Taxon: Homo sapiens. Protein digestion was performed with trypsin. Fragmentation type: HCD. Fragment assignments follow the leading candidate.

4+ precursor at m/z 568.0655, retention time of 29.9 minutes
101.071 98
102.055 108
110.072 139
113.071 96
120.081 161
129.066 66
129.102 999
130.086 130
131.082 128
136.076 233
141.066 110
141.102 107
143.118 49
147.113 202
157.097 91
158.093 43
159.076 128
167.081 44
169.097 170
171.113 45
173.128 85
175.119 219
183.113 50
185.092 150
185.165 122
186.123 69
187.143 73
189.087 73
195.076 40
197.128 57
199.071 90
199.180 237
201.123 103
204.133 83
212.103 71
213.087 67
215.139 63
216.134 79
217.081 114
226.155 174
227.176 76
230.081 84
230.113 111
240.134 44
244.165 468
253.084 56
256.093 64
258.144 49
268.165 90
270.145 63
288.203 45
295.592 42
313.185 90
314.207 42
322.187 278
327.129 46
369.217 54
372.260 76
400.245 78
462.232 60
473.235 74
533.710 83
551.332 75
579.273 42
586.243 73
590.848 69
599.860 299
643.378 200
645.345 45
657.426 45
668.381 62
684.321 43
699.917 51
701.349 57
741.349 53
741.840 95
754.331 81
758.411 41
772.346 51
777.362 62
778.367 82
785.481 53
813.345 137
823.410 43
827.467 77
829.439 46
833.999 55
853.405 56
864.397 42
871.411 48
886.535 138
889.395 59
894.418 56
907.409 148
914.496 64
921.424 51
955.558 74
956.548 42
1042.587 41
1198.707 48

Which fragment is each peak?
147.113 is y1, 244.165 is y2, 372.260 is y3, 657.426 is y6, 785.481 is y7, 886.535 is y8, 551.332 is y10(2+), 1198.707 is y11, 599.860 is y11(2+), 400.245 is y11(3+), 643.378 is y12(2+), 699.917 is y13(2+), 159.076 is b2, 772.346 is b8, 871.411 is b9, 129.102 is y1-H2O, 130.086 is y1-NH3, 226.155 is y2-H2O, 590.848 is y11-H2O(2+), 141.066 is b2-H2O, 256.093 is b3-H2O, 586.243 is b6-H2O, 754.331 is b8-H2O, 853.405 is b9-H2O, 131.082 is a2, 268.165 is int(PAV), 270.145 is int(TPA), 313.185 is int(PSK), 101.071 is Q immonium

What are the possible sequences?
GTDTQTPAVLSPSKTQATLKPK
Certainty: very high, 99%
Close rivals: nothing close

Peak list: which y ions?
y1, y2, y3, y6, y7, y8, y10, y11, y12 and y13.

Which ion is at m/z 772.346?
m/z 772.346, ion b8, the first 8 residues (GTDTQTPA), charge 1+.